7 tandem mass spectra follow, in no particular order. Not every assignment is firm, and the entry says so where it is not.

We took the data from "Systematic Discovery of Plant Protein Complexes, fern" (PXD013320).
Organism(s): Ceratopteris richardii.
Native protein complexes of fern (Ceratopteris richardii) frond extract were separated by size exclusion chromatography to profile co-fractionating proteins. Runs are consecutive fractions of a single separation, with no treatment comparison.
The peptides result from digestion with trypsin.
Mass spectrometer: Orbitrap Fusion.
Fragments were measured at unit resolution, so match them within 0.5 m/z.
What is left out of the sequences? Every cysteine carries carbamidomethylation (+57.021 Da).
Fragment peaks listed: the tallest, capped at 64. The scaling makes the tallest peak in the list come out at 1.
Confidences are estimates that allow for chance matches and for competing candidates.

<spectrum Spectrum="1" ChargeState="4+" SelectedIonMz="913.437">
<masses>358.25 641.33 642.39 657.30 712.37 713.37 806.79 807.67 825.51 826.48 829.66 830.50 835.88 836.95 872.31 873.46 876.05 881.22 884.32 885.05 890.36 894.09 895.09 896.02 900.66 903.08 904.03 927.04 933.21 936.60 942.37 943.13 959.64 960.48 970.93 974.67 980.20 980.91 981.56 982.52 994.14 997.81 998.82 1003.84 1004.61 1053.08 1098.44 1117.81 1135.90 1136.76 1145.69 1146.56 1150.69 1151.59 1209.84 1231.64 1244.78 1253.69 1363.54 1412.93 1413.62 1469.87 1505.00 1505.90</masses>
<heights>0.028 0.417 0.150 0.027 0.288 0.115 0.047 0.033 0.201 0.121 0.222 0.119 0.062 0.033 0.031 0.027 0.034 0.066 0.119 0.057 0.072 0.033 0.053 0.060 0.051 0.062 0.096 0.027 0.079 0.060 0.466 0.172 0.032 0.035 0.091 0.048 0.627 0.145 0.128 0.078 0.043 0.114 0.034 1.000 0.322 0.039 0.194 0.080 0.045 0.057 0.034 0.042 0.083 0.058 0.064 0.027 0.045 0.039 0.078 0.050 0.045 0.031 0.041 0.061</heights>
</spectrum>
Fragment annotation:
358.25  y3 +NPK
641.33  y6 +PGE
712.37  y7 +A
825.51  y8 +I
981.56  y10 +GV
1231.64  y12 +SY
829.66  b16(2+)
959.64  b18(2+) +PY
1145.69  b21(2+) +WEG
1209.84  b22(2+) +Q
1412.93  b26(2+)
942.37  b26(3+)
980.20  b27(3+) +I
1505.00  b28(2+) +A
1003.84  b28(3+)
997.81  b28-18(3+) or b28-17(3+)
642.39  y6 13C
713.37  y7 13C
826.48  y8 13C
982.52  y10 13C
Possible sequences:
* APGETCHIVIDHGGNVPYWEGQSYGVIAPGENPK selected as M+2 75%
* APGETCHIVIDHGGN[+0.9840]VPYWEGQSYGVIAPGENPK selected as M+1 10%
The extra dalton could be deamidation or an isotope peak.

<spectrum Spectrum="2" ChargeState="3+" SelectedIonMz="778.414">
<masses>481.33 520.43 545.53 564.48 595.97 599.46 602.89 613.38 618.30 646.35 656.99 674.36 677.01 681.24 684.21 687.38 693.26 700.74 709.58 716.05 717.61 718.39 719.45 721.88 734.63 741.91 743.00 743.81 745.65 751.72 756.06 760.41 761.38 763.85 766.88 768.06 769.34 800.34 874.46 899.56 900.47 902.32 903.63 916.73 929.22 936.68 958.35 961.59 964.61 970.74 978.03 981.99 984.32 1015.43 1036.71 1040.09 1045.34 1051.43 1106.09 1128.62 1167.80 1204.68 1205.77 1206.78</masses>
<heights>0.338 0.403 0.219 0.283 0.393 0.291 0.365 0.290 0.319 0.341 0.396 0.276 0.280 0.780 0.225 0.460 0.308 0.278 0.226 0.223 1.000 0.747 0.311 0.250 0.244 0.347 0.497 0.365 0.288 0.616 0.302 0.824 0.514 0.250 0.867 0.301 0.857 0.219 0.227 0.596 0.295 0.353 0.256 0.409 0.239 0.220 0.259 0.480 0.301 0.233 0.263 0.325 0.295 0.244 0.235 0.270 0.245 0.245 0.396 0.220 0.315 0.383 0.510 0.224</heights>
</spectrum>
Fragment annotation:
693.26  y6
1204.68  y11
602.89  y11(2+)
674.36  y13(2+) +AA
717.61  y14(2+) +S
766.88  y15(2+) +V
874.46  y17(2+) +TL
687.38  b6
800.34  b7 +L
899.56  b8 +V
1128.62  b11 +SAA
613.38  b12(2+) +P
763.85  b15(2+) +FPG
900.47  b8 13C
Possible sequences:
* IVDEETLVSAAPFPGLSNLGFR selected as M+1 80%

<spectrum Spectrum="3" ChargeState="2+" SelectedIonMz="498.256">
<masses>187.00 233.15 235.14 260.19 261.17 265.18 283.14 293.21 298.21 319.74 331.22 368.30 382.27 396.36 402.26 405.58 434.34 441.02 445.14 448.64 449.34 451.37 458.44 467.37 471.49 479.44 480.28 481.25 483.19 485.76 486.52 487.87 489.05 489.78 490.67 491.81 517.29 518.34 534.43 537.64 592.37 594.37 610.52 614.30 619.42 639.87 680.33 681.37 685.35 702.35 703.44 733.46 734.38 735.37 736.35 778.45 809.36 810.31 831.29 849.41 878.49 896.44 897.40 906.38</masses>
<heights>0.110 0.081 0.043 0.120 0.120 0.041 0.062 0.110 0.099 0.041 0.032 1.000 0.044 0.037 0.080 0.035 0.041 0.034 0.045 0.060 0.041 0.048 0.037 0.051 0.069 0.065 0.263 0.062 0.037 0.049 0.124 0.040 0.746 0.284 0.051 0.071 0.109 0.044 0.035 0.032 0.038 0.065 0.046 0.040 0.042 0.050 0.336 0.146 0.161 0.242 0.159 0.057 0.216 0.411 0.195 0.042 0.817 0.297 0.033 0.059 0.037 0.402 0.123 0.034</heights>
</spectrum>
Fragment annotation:
331.22  y3 +LAK
402.26  y4 +A
517.29  y5 +D
680.33  y6 +Y
809.36  y7 +E
896.44  y8 +S
187.00  b2 +VS
778.45  b7
849.41  b8 +A
878.49  y8-18
298.21  b3-18
831.29  b8-18
489.05  p-18(2+)
518.34  y5 13C
681.37  y6 13C
810.31  y7 13C
897.40  y8 13C
Possible sequences:
* VSEYDALAK 99%
PTMs: none | Monoisotopic mass: 994.4971 Da | Bonds covered: 8 of 8

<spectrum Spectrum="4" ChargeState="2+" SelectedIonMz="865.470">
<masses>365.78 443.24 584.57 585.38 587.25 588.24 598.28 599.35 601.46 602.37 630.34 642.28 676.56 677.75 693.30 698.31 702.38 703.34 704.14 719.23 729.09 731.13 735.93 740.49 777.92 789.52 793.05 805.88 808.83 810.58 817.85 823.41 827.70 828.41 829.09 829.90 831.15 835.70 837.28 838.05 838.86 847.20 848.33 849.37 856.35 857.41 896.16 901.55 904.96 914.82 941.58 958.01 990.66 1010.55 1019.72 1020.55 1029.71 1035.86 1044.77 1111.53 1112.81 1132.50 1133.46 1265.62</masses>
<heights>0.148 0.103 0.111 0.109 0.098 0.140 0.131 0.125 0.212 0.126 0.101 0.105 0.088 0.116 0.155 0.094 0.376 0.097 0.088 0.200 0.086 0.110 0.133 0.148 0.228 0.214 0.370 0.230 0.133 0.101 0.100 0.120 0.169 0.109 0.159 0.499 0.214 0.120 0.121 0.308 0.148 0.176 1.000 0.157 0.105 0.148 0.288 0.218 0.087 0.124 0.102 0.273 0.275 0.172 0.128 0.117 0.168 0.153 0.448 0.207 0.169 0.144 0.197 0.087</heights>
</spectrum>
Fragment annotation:
601.46  y6
702.38  y7 +T
789.52  y8 +S
1019.72  y10 +ET
1132.50  y11 +L
829.90  y17(2+)
598.28  b7
941.58  b10 +LET
1010.55  b11-18
703.34  y7 13C
Possible sequences:
* AVATAAILETSTPSVNGK 80%

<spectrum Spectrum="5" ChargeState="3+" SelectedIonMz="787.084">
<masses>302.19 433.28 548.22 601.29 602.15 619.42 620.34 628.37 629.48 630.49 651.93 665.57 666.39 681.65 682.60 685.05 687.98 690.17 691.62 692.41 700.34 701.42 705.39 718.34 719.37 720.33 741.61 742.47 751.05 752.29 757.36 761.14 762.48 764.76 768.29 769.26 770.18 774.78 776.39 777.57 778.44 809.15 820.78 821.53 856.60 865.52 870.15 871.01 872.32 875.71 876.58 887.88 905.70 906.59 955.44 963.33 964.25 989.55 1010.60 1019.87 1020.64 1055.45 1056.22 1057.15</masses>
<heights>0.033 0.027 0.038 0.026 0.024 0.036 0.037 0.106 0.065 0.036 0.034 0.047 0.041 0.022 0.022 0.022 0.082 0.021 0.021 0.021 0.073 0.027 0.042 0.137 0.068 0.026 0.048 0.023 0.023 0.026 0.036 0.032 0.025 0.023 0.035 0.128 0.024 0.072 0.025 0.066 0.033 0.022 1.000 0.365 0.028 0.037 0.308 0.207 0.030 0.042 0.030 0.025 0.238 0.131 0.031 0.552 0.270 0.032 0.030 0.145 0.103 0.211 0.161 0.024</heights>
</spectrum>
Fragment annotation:
628.37  y6
820.78  y15(2+)
870.15  y16(2+) +V
905.70  y17(2+) +A
963.33  y18(2+) +D
1019.87  y19(2+) +L
1055.45  y20(2+) +A
433.28  b4
548.22  b5 +D
619.42  b6 +A
718.34  b7 +V
865.52  b16(2+)
302.19  b3-18
601.29  b6-18
700.34  b7-18
757.36  b8-18
701.42  b7-18 13C
719.37  b7 13C
Possible sequences:
* FTALDAVGPYEALHMIPGVTVR selected as M+2 90%
PTMs: none | Monoisotopic mass: 2356.2249 Da | Bonds covered: 7 of 21

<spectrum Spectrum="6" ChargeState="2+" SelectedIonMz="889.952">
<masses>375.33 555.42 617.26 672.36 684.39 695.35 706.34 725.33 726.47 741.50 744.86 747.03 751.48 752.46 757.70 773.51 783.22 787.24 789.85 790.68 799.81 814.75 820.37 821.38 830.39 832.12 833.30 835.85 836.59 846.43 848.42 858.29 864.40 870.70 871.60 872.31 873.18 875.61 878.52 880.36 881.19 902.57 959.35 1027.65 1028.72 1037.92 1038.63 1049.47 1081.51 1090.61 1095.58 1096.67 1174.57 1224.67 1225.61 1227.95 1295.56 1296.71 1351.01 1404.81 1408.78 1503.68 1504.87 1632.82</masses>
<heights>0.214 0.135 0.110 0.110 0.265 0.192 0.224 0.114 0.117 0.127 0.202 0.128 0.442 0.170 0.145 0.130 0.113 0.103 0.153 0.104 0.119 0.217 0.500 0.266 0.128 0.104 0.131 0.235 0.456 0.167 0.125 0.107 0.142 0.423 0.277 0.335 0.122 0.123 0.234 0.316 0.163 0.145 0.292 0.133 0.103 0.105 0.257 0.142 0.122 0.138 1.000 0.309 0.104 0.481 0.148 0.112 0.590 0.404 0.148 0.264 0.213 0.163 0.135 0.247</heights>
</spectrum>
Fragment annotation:
375.33  y3 +VEK
706.34  y5 +W[+31.9898]L
820.37  y6 +N
1038.63  y8 +FA
1095.58  y9 +G
1224.67  y10 +E
1295.56  y11 +A
1408.78  y12 +I
555.42  b6
684.39  b7 +E
741.50  b8 +G
959.35  b10 +FA
1404.81  b13 +NW[+31.9898]L
1503.68  b14 +V
1632.82  b15 +E
821.38  y6 13C
1096.67  y9 13C
1225.61  y10 13C
1296.71  y11 13C
1504.87  b14 13C
Possible sequences:
* VAEAIAEGFANW[+31.9898]LVEK 85%
PTMs: dioxidation on W12 | Monoisotopic mass: 1777.8887 Da | Bonds covered: 10 of 15 | Protein match: phosphoglucomutase (alpha-D-glucose-1,6-bisphosphate-dependent) (KP509_39G013100, A0A8T2PY76)

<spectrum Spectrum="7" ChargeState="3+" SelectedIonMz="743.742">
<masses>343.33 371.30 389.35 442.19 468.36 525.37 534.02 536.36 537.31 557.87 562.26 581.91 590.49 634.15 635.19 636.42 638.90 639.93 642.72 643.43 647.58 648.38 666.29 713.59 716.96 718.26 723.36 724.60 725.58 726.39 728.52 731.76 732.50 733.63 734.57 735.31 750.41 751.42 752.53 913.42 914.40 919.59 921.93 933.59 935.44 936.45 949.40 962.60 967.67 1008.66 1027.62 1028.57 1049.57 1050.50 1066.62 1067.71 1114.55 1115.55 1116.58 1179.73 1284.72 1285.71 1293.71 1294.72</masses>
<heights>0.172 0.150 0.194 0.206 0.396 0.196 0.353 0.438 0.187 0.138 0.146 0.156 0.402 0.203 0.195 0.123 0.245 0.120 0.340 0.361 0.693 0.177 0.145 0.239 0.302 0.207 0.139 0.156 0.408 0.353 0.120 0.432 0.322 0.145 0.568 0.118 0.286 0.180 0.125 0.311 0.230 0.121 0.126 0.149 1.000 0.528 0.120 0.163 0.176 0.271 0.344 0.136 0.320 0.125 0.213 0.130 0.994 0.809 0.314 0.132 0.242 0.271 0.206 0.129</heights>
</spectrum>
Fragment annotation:
935.44  y8
468.36  y8(2+)
1049.57  y9 +N
1008.66  y18(2+)
967.67  b9
1066.62  b10 +V
534.02  b10(2+)
1179.73  b11 +L
590.49  b11(2+)
1293.71  b12 +N
647.58  b12(2+)
913.42  b17(2+)
1027.62  b19(2+) +DL
936.45  y8 13C
1050.50  y9 13C
1067.71  b10 13C
1294.72  b12 13C
Possible sequences:
* LVDGKPFPLVLNPSSNFDLR selected as M+1 90%
PTMs: none | Monoisotopic mass: 2227.2001 Da | Bonds covered: 7 of 19 | Protein match: TauD/TfdA-like domain-containing protein (KP509_20G003700, A0A8T2SE67)